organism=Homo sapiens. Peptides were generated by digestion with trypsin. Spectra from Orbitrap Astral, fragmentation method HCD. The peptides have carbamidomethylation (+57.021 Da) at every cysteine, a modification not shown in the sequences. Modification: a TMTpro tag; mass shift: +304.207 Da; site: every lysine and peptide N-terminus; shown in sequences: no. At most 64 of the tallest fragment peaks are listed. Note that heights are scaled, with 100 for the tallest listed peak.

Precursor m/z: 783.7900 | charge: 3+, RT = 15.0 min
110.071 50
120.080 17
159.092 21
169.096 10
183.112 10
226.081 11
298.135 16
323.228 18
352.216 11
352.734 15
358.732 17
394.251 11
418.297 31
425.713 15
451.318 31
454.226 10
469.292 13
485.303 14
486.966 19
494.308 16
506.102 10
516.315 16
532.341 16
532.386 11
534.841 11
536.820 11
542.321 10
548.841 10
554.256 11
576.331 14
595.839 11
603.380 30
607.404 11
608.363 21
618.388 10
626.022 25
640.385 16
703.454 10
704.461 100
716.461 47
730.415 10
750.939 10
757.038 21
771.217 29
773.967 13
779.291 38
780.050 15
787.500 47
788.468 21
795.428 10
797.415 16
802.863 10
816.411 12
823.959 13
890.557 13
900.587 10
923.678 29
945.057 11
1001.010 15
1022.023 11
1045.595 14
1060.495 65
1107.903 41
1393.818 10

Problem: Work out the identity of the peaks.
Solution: y1 +K at 451.32, y3 +GV at 607.40, y4 +P at 704.46, y4^2 at 352.73, b1 +L at 418.30, b2 +N at 532.34, b3 +A at 603.38, b4 +L at 716.46, b5 +A at 787.50, b6 +I at 900.59, W immonium at 159.09

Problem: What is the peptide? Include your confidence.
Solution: LNALAISVMNQWPGVK [confident, 99%]

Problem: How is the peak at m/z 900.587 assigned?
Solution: The signal at m/z 900.587 corresponds to b6, namely the first 6 residues (LNALAI), charge 1+.

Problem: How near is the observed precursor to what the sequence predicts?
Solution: The theoretical value, m/z 783.7918, yields a relative error of -2.3 ppm.